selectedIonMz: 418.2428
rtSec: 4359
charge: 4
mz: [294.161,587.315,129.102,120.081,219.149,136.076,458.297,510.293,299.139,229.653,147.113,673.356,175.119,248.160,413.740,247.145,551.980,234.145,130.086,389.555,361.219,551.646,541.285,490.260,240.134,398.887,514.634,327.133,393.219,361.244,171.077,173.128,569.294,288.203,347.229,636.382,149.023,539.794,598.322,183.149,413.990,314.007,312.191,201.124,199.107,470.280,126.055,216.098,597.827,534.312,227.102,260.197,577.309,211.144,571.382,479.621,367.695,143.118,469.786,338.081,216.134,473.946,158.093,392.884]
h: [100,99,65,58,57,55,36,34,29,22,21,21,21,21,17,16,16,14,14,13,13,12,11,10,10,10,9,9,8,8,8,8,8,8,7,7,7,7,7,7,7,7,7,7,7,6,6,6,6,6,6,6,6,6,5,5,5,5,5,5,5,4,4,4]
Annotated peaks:
mz,ion
147.113,y1 +K
248.160,y2 +T
361.244,y3 +L
458.297,y4 +P
229.653,y4(2+)
571.382,y5 +L
514.634,y13(3+)
216.098,b2 +QS
129.102,y1-18
130.086,y1-17
469.786,y8-18(2+)
470.280,y8-17(2+)
534.312,y9-17(2+)
327.133,b3-18
569.294,b5-17
541.285,b9-18(2+)
597.827,b10-18(2+)
598.322,b10-17(2+)
413.740,p-18(4+)
413.990,p-17(4+)
312.191,int(PLT)
Candidates, best first:
1. QSEKLQQEKLPLTK [very high]
PTMs: none | Monoisotopic mass: 1668.9410 Da | Share of listed intensity explained: 29% | Backbone bonds with an ion: 7 of 13 | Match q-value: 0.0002 | Source protein: 205 kDa microtubule-associated protein (Map205, P23226) | Location: 72-85 | Organism: Drosophila melanogaster | Observed mass: 1668.942 Da | Order not fixed by the main ion series: E3-K9

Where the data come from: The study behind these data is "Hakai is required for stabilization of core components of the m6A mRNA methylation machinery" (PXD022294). The sample was obtained from Drosophila melanogaster. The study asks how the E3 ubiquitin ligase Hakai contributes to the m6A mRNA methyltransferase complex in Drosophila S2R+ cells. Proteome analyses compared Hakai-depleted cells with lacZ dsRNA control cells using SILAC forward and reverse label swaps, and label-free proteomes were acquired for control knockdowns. The sample: strain: S2R+; material: cells; genotype: control knockdown (lacZ dsRNA). The proteins had been digested by trypsin. Spectra from Q Exactive Plus, fragmentation method HCD.